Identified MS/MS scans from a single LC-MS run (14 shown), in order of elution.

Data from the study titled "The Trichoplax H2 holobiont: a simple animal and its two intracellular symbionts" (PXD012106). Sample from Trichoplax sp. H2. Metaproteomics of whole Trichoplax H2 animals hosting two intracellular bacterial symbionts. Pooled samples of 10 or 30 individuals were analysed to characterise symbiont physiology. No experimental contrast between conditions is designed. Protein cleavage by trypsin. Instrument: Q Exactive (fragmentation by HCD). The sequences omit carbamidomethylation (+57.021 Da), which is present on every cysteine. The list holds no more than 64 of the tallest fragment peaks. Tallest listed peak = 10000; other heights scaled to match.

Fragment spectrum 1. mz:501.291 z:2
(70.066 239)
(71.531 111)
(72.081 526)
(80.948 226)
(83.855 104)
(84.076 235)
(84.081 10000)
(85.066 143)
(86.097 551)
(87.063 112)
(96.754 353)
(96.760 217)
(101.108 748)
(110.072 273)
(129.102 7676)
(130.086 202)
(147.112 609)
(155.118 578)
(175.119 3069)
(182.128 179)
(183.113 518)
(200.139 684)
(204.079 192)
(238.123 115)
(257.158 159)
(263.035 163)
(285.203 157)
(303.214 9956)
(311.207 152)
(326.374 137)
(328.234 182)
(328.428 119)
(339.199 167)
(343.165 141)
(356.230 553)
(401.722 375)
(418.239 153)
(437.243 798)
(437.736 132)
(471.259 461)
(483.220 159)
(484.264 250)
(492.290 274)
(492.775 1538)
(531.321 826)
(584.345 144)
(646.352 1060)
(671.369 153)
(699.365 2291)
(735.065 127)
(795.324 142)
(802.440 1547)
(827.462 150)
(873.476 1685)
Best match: KAGVDIDKR
Posterior probability: 99%
Alternatives: none found
Ions assigned: 84.081 = immonium K-NH3, 303.214 = y2, 175.119 = y1, 699.365 = b7, 873.476 = y8, 802.440 = y7, 492.775 = precursor-NH3^2, 646.352 = y5, 531.321 = y4, 437.243 = y8^2, 101.108 = a1, 200.139 = b2, 356.230 = b4, 86.097 = immonium L/I, 72.081 = immonium V, 183.113 = b2-NH3, 471.259 = b5, 401.722 = y7^2, 492.290 = precursor-H2O^2, 328.234 = a4, 182.128 = b2-H2O, 339.199 = b4-NH3, 257.158 = b3, 285.203 = y2-H2O, 418.239 = y3, 671.369 = a7, 827.462 = b8, 584.345 = b6

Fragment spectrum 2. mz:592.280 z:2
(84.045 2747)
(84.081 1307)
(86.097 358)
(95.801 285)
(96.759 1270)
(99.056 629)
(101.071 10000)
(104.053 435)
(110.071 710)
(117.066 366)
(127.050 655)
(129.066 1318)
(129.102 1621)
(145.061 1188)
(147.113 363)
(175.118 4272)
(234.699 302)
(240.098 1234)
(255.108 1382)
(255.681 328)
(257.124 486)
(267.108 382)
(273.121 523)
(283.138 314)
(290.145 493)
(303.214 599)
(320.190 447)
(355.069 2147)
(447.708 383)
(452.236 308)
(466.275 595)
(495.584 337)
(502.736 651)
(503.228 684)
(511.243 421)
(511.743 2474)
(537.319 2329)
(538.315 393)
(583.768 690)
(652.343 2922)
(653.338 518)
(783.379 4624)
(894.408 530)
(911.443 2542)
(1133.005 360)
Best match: GSQQMDAYKR
Posterior probability: 99%
Alternatives: none found
Ions assigned: 101.071 = immonium Q, 783.379 = y6, 175.118 = y1, 652.343 = y5, 84.045 = immonium Q-NH3, 911.443 = y7, 511.743 = y8-NH3^2, 537.319 = y4, 255.108 = b3-H2O, 84.081 = immonium K-NH3, 145.061 = b2, 583.768 = precursor-NH3^2, 127.050 = b2-H2O, 303.214 = y2, 466.275 = y3, 894.408 = y7-NH3, 273.121 = b3, 257.124 = int QQ, 104.053 = immonium M, 511.243 = y8-H2O^2, 447.708 = y7-NH3^2, 117.066 = a2

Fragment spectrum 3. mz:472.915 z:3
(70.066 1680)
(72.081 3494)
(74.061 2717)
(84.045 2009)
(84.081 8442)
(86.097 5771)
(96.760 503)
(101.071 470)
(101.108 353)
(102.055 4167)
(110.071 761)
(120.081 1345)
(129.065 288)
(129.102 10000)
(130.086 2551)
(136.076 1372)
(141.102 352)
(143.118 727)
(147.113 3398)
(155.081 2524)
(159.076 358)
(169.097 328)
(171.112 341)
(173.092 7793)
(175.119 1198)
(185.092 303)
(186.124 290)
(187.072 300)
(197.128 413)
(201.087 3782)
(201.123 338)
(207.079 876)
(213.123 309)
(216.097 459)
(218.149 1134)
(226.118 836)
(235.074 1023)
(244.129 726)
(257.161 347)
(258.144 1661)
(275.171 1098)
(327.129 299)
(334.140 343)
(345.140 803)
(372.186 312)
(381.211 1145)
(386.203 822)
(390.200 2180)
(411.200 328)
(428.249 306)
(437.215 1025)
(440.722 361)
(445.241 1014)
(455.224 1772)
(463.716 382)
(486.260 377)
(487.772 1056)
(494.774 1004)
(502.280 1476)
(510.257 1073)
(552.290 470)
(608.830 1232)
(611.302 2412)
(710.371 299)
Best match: AELDKANTGIEQK
Posterior probability: 90%
Alternatives: none found
Ions assigned: 129.102 = y1-H2O, 84.081 = immonium K-NH3, 173.092 = a2, 86.097 = immonium L/I, 102.055 = immonium E, 201.087 = b2, 147.113 = y1, 74.061 = y1^2, 130.086 = y1-NH3, 611.302 = b6-NH3, 84.045 = immonium E-H2O, 258.144 = y2-NH3, 608.830 = y11^2, 275.171 = y2, 494.774 = y9^2, 386.203 = y3-H2O, 101.071 = immonium Q, 552.290 = y10^2, 486.260 = y9-NH3^2, 101.108 = immonium K, 257.161 = y2-H2O, 428.249 = int LDKA
Apparently also in the isolation window: M[Oxidation]SVTEYAK, charge 2, m/z 472.72; its peaks: 218.149 = y2, 235.074 = b2, 334.140 = b3, 381.211 = y3, 510.257 = y4, 710.371 = y6

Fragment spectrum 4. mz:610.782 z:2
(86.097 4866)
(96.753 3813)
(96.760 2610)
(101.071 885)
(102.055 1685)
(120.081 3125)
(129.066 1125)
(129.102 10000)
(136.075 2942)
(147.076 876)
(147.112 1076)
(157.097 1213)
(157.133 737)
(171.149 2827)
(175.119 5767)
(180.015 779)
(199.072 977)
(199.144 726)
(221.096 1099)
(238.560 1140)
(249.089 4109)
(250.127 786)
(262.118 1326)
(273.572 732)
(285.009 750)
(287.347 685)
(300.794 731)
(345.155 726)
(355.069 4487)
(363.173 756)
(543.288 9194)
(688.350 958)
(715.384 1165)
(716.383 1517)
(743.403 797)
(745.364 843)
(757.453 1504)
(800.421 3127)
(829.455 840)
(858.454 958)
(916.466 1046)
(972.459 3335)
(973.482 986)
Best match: M[Oxidation]TGDGSLPAAER
Posterior probability: 90%
Alternatives: none found
Ions assigned: 543.288 = y5, 175.119 = y1, 86.097 = immonium L/I, 249.089 = b2, 972.459 = y10, 800.421 = y8, 102.055 = immonium E, 221.096 = a2, 743.403 = y7

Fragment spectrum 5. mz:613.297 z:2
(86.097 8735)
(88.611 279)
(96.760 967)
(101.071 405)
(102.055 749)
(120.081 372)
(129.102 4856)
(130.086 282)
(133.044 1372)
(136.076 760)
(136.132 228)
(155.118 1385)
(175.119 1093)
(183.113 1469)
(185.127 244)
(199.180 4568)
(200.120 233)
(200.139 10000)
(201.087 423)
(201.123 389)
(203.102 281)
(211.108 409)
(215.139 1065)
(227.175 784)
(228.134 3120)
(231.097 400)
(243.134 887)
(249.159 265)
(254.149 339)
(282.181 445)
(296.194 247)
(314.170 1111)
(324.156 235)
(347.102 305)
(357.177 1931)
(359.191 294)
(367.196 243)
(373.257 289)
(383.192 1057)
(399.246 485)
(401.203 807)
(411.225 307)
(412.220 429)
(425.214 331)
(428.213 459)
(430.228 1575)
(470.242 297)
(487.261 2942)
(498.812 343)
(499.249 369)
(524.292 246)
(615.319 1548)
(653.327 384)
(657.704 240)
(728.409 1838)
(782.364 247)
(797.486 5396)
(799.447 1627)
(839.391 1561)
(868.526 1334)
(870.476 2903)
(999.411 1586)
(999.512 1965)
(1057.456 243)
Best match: IICGEEVSYR
Posterior probability: 99%
Alternatives: none found
Ions assigned: 86.097 = immonium L/I, 199.180 = a2, 999.411 = y8, 839.391 = y7, 133.044 = immonium C(cam), 175.119 = y1, 227.175 = b2, 136.076 = immonium Y, 102.055 = immonium E, 653.327 = y5, 425.214 = y3, 347.102 = int CGE, 782.364 = y6, 524.292 = y4
Apparently also in the isolation window: NIEAAIQPNTR, charge 2, m/z 613.83; its peaks: 228.134 = b2, 357.177 = b3, 428.213 = b4, 487.261 = y4, 499.249 = b5, 615.319 = y5, 728.409 = y6, 870.476 = y8

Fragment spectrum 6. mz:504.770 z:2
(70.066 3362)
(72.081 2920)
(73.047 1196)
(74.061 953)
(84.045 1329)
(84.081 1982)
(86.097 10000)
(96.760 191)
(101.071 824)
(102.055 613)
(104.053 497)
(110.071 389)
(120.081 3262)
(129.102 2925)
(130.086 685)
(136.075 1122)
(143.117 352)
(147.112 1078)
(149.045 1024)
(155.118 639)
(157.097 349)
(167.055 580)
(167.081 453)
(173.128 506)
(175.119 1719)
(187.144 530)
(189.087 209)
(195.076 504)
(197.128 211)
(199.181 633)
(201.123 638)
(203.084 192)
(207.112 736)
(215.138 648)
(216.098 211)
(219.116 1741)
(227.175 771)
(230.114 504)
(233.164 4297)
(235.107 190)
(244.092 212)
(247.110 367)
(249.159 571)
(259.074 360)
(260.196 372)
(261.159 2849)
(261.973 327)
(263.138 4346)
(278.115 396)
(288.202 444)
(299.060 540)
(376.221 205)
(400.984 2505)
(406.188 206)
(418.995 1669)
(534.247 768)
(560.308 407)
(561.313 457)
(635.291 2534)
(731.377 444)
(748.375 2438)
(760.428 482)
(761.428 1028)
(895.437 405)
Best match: IFITQACR
Posterior probability: 99%
Alternatives: none found
Ions assigned: 86.097 = immonium L/I, 233.164 = a2, 120.081 = immonium F, 261.159 = b2, 635.291 = y5, 748.375 = y6, 175.119 = y1, 84.045 = immonium Q-NH3, 74.061 = immonium T, 101.071 = immonium Q, 534.247 = y4, 895.437 = y7, 406.188 = y3

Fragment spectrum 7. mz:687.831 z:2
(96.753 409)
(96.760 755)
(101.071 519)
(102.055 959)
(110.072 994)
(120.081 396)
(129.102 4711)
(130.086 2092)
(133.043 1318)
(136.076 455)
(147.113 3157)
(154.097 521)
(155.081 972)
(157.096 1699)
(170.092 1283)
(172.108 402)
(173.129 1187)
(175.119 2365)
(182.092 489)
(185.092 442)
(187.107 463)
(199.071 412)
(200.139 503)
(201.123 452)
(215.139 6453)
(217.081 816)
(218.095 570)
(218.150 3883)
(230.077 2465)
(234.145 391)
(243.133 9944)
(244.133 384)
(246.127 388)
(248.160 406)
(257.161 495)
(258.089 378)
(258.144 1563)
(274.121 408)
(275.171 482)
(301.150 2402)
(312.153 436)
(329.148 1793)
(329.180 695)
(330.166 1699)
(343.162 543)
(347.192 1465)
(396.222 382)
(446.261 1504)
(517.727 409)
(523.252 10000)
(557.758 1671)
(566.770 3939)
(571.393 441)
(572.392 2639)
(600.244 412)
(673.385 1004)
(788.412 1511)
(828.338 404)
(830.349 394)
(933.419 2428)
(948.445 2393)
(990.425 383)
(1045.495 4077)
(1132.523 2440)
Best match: LESPCDNIVEAK
Posterior probability: 99%
Alternatives: none found
Ions assigned: 523.252 = y9^2, 243.133 = b2, 215.139 = a2, 129.102 = y1-H2O, 1045.495 = y9, 566.770 = y10^2, 218.150 = y2, 147.113 = y1, 230.077 = int DN, 1132.523 = y10, 948.445 = y8, 130.086 = y1-NH3, 157.096 = int SP-CO, 330.166 = b3, 557.758 = y10-H2O^2, 788.412 = y7, 446.261 = y4, 347.192 = y3, 133.043 = immonium C(cam), 673.385 = y6, 102.055 = immonium E, 217.081 = int ES, 329.180 = y3-H2O, 343.162 = int DNI, 200.139 = y2-H2O, 201.123 = y2-NH3, 185.092 = int SP, 312.153 = b3-H2O, 600.244 = int PCDNI, 199.071 = int ES-H2O, 258.089 = int PC

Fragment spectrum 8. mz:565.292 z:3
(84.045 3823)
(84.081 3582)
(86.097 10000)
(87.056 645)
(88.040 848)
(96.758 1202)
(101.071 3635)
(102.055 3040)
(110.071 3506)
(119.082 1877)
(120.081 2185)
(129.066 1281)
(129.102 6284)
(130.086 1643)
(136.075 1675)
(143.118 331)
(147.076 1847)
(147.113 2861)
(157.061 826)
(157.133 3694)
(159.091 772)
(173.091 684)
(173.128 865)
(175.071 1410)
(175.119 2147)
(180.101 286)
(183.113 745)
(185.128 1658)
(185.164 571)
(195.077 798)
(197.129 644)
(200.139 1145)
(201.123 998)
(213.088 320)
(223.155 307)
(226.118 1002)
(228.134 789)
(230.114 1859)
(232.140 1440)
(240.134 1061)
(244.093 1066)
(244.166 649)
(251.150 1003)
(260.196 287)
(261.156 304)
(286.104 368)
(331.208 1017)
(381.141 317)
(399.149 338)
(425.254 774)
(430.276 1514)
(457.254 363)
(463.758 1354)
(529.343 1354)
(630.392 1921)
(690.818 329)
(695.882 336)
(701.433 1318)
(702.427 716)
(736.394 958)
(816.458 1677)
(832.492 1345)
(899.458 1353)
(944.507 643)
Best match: SSETAEEKPAVSAFIK
Posterior probability: 90%
Alternatives: none found
Ions assigned: 86.097 = immonium L/I, 129.102 = y1-H2O, 84.045 = immonium E-H2O, 84.081 = immonium K-NH3, 102.055 = immonium E, 147.113 = y1, 120.081 = immonium F, 147.076 = a2, 130.086 = y1-NH3, 175.071 = b2, 832.492 = y8, 157.061 = b2-H2O, 286.104 = b3-H2O, 695.882 = y13^2, 260.196 = y2

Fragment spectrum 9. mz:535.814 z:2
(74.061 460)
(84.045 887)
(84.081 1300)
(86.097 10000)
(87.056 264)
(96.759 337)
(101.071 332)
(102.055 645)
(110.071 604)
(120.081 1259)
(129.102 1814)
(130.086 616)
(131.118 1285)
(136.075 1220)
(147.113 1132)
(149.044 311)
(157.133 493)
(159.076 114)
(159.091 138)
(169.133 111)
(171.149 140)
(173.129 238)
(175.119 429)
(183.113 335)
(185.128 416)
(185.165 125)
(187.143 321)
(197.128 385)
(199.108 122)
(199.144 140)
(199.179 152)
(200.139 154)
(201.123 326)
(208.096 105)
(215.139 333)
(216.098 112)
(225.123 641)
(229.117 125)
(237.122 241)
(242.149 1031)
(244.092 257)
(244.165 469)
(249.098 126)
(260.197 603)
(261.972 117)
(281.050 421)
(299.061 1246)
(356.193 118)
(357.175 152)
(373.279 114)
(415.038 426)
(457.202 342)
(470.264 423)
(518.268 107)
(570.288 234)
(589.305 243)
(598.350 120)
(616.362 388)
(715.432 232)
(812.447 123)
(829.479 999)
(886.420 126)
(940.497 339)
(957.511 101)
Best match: IQNVNEILK
Posterior probability: 99%
Alternatives: none found
Ions assigned: 86.097 = immonium L/I, 129.102 = y1-H2O, 84.081 = immonium K-NH3, 147.113 = y1, 242.149 = b2, 829.479 = y7, 84.045 = immonium E-H2O, 102.055 = immonium E, 225.123 = b2-NH3, 130.086 = y1-NH3, 260.197 = y2, 470.264 = y8-H2O^2, 616.362 = y5, 457.202 = int NVNE, 940.497 = y8-NH3, 101.071 = immonium Q, 87.056 = immonium N, 244.092 = int NE, 715.432 = y6, 357.175 = int NEI, 812.447 = y7-NH3, 598.350 = y5-H2O, 356.193 = b3, 373.279 = y3, 216.098 = int NE-CO

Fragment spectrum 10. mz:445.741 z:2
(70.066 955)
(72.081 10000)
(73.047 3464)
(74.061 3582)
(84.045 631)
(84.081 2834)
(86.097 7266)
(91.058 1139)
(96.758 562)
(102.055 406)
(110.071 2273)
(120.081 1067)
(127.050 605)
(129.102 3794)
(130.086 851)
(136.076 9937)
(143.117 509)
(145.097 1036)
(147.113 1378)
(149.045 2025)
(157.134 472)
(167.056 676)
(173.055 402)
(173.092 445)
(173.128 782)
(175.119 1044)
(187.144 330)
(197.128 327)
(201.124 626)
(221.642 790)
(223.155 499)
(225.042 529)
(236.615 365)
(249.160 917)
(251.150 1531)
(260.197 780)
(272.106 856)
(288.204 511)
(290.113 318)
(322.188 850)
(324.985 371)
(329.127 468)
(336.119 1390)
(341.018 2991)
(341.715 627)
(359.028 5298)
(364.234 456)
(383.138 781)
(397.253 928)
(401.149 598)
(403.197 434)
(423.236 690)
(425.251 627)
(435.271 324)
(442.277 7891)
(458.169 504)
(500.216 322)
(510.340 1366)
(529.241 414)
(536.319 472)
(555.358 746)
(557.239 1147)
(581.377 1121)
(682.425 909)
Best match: GDYIPGIR
Posterior probability: 99%
Alternatives: none found
Ions assigned: 136.076 = immonium Y, 442.277 = y4, 86.097 = immonium L/I, 336.119 = b3, 175.119 = y1, 70.066 = immonium P, 221.642 = y4^2, 555.358 = y5, 425.251 = y4-NH3, 288.204 = y2, 173.055 = b2

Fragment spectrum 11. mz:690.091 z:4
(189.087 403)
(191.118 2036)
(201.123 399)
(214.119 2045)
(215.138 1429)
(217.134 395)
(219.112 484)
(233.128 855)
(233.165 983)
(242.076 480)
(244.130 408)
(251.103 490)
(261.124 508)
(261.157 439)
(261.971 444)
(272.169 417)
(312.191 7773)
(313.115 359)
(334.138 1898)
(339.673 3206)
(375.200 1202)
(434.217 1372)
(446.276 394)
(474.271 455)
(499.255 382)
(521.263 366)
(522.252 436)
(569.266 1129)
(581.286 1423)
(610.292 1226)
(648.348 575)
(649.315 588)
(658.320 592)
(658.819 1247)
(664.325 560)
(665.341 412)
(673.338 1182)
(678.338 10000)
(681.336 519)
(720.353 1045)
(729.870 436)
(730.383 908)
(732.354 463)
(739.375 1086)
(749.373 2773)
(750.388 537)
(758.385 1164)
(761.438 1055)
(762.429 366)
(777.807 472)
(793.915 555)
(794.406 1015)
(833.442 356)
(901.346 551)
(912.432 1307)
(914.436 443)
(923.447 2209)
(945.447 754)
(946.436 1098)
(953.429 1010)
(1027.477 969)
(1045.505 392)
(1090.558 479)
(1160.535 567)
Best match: KPSADKSQPYVGSLGAGSDYAPFMQR
Posterior probability: 90%
Alternatives: none found
Ions assigned: 678.338 = y5, 339.673 = y5^2, 749.373 = y6, 923.447 = b19^2, 581.286 = y4, 434.217 = y3, 912.432 = y7, 673.338 = b13^2, 758.385 = b15^2, 1027.477 = y8, 664.325 = b13-H2O^2, 793.915 = b16^2, 732.354 = y6-NH3, 914.436 = b19-H2O^2, 729.870 = b14^2, 244.130 = int VGS, 499.255 = b5

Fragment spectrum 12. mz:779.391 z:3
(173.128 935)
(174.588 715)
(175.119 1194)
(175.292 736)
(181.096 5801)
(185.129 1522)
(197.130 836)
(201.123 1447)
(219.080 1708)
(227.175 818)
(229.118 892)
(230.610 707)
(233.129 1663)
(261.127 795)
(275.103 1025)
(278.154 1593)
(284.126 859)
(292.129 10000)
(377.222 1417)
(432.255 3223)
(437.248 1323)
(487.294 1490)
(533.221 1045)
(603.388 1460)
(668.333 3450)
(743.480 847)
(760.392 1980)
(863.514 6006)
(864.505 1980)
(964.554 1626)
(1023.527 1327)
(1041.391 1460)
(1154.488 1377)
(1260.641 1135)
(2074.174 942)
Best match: YQVSIHTNEDGQTPYILVMK
Posterior probability: 90%
Alternatives: none found
Ions assigned: 292.129 = b2, 863.514 = y7, 432.255 = y7^2, 964.554 = y8, 278.154 = y2, 487.294 = int PYIL, 603.388 = y5, 201.123 = int SI, 377.222 = y3, 437.248 = int VSIH, 275.103 = b2-NH3, 173.128 = int SI-CO, 227.175 = int IL, 261.127 = y2-NH3

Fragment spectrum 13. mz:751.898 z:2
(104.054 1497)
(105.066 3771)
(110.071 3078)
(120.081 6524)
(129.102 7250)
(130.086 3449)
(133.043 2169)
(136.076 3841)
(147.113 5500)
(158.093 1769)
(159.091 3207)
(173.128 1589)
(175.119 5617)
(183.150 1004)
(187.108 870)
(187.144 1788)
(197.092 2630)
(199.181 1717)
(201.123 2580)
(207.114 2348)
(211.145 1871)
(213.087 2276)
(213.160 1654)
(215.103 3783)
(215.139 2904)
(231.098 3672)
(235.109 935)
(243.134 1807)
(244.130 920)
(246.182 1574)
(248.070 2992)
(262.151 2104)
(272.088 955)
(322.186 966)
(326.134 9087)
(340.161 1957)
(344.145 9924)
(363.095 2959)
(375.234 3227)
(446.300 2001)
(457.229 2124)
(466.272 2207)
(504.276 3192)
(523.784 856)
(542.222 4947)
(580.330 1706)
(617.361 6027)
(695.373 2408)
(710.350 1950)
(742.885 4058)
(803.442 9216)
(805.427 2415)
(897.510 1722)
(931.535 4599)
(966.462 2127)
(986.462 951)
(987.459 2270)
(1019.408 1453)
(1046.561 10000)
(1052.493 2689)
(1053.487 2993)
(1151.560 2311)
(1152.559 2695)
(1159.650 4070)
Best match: [Acetyl]-ATEIDKWIEISR
Posterior probability: 99%
Alternatives: none found
Ions assigned: 1046.561 = y8, 344.145 = b3, 803.442 = y6, 326.134 = b3-H2O, 617.361 = y5, 175.119 = y1, 931.535 = y7, 1159.650 = y9, 742.885 = precursor-H2O^2, 215.103 = b2, 231.098 = int TE, 375.234 = y3, 159.091 = immonium W, 504.276 = y4, 215.139 = int EI-CO, 197.092 = b2-H2O, 201.123 = int IS, 695.373 = y11^2, 213.087 = int TE-H2O, 466.272 = y7^2, 457.229 = b4, 262.151 = y2, 243.134 = int EI, 158.093 = y1-NH3, 580.330 = y9^2, 173.128 = int IS-CO, 244.130 = int DK, 187.108 = a2, 523.784 = y8^2

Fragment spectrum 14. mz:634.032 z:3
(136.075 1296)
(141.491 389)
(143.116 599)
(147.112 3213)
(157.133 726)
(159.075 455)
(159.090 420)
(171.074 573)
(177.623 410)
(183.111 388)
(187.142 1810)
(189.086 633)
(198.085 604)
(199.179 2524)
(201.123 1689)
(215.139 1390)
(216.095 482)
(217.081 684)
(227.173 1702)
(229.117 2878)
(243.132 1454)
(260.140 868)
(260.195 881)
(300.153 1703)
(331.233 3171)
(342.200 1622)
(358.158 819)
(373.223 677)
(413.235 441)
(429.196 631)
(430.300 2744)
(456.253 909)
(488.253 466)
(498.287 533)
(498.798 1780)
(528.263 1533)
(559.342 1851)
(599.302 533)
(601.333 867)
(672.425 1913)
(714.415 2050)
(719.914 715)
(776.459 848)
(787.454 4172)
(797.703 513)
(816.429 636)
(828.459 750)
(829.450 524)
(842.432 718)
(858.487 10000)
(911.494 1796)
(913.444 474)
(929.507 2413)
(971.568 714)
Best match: MKLDLLNTLADIEVALK
Posterior probability: 99%
Alternatives: none found
Ions assigned: 858.487 = y8, 787.454 = y7, 147.112 = y1, 331.233 = y3, 229.117 = int LD, 430.300 = y4, 199.179 = int LL-CO, 929.507 = b8, 714.415 = b6, 672.425 = y6, 559.342 = y5, 187.142 = int TL-CO, 911.494 = b8-H2O, 300.153 = int LAD, 227.173 = int LL, 201.123 = int LD-CO, 342.200 = int LDL, 243.132 = int IE, 215.139 = int TL, 456.253 = b8-H2O^2, 260.195 = y2, 260.140 = b2, 601.333 = b5, 358.158 = int DIE, 828.459 = b7, 971.568 = y9, 373.223 = b3, 429.196 = int ADIE, 198.085 = int NT-H2O, 216.095 = int NT, 488.253 = b4, 413.235 = int LADI